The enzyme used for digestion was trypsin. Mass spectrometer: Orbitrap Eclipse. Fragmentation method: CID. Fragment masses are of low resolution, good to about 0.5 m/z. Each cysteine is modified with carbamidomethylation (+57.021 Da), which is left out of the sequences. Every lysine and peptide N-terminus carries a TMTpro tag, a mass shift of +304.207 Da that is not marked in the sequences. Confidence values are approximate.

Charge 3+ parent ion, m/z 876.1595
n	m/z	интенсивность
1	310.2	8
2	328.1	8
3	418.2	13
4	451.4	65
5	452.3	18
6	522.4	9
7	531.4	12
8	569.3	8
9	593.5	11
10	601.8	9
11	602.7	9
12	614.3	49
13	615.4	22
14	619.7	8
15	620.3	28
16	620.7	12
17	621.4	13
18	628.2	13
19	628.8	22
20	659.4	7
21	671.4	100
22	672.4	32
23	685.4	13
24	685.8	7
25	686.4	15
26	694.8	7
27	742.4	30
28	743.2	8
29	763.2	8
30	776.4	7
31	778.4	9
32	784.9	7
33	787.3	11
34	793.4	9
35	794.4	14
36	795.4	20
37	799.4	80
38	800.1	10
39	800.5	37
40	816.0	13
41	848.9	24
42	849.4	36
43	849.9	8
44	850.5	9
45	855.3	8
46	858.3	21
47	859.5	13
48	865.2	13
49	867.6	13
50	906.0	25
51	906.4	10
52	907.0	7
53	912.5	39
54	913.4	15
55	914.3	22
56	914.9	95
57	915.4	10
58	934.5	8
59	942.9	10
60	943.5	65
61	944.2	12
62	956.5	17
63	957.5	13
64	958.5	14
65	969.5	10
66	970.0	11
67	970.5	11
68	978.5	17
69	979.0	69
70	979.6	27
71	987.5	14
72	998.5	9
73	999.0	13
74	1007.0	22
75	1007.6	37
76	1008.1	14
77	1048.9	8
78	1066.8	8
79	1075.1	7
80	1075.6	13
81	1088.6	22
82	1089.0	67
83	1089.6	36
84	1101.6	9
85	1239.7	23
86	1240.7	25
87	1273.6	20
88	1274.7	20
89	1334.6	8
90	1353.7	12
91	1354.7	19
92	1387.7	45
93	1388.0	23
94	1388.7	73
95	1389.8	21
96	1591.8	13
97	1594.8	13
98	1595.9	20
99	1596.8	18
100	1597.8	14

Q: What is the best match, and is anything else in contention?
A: LIGASLQNTANPTELGAGYK [0.99]

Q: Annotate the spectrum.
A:
m/z 451.4: y1
m/z 614.3: y2
m/z 671.4: y3
m/z 742.4: y4
m/z 799.4: y5
m/z 912.5: y6
m/z 1239.7: y9
m/z 620.3: y9 2+
m/z 1353.7: y10
m/z 763.2: y12 2+
m/z 418.2: b1
m/z 531.4: b2
m/z 659.4: b4
m/z 859.5: b6
m/z 987.5: b7
m/z 1101.6: b8
m/z 1387.7: b11
m/z 694.8: b11 2+
m/z 793.4: b13 2+
m/z 858.3: b14 2+
m/z 914.9: b15 2+
m/z 943.5: b16 2+
m/z 979.0: b17 2+
m/z 1007.0: b18 2+
m/z 1089.0: b19 2+
m/z 685.4: b11-H2O 2+
m/z 452.3: y1 isotope
m/z 615.4: y2 isotope
m/z 672.4: y3 isotope
m/z 743.2: y4 isotope
m/z 913.4: y6 isotope

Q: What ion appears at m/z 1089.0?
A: That peak, m/z 1089.0, is b19 2+: the first 19 residues (LIGASLQNTANPTELGAGY), charge 2+.

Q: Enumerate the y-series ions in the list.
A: y1, y2, y3, y4, y5, y6, y9, y10 and y12.

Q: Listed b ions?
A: b1, b2, b4, b6, b7, b8, b11, b13, b14, b15, b16, b17, b18 and b19.